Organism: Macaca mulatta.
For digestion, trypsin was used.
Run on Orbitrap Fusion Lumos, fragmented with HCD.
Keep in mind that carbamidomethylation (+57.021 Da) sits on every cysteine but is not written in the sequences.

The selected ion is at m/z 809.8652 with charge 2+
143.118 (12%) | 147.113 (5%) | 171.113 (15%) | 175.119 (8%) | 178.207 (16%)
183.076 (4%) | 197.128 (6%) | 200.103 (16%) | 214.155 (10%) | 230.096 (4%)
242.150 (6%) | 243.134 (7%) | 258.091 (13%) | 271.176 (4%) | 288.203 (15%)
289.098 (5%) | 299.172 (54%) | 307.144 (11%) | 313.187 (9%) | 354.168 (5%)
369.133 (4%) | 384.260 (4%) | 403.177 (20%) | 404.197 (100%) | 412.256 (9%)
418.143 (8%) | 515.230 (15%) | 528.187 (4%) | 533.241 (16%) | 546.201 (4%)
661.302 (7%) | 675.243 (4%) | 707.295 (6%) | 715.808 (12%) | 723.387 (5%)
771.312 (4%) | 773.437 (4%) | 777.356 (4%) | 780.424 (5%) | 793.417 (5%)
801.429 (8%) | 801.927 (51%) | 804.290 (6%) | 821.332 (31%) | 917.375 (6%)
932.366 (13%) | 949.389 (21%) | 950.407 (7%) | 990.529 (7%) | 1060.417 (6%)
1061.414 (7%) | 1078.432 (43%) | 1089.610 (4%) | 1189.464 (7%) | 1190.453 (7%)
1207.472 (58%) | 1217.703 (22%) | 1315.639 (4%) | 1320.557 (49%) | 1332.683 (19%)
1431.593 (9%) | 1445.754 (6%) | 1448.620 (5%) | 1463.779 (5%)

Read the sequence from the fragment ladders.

From precursor m/z 809.8652 and charge 2+, the neutral mass comes to 1617.716 Da.

y series (read from the C-terminus; start 19.018, water plus a proton):
y1 147.113: +128.095 = K
y2 307.144: +160.031 = C(+57.02)
y3 404.197: +97.053 = P
y4 533.241: +129.044 = E
y5 661.302: +128.061 = Q
y6 821.332: +160.030 = C(+57.02)
y7 949.389: +128.057 = Q
y8 1078.432: +129.043 = E
y9 1207.472: +129.040 = E
y10 1320.557: +113.085 = L/I
y11 1448.620: +128.063 = Q
MH+ exceeds the last y ion by 170.10, corresponding to tentatively A + V, or G + L/I, order unknown

Here is the b series, read from the N-terminus and starting from a proton (1.007):
b2 171.113: +170.106 = tentatively A + V, or G + L/I, order unknown
b3 299.172: +128.059 = Q
b4 412.256: +113.084 = L/I

Reading, N- to C-terminus: {170.106}QLEEQCQEPCK (unresolved stretches are given as masses). Leu and Ile weigh the same, so both are written L.

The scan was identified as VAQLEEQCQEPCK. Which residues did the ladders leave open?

170.106 Da is VA, whose residues add up to 170.106.
Calculated mass 1617.713 Da; observed 1617.716 Da.

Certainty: 99%
Fragment ions: a2 = 143.12; y1 = 147.11; b2 = 171.11; internal AQ = 200.10; internal QL-CO = 214.16; internal PC-CO = 230.10; internal QL = 242.15; internal LE = 243.13; internal PC = 258.09; a3 = 271.18; internal QC = 289.10; b3 = 299.17; y2 = 307.14; internal AQL = 313.19; a4 = 384.26; y3 = 404.20; b4 = 412.26; internal EQC = 418.14; y4-H2O = 515.23; y4 = 533.24; internal EQCQ = 546.20; y5 = 661.30; y11-H2O++ = 715.81; y6 = 821.33; y7-NH3 = 932.37; y7 = 949.39; y8-H2O = 1060.42; y8-NH3 = 1061.41; y8 = 1078.43; y9-H2O = 1189.46; y9-NH3 = 1190.45; y9 = 1207.47; y10 = 1320.56; y11-NH3 = 1431.59; y11 = 1448.62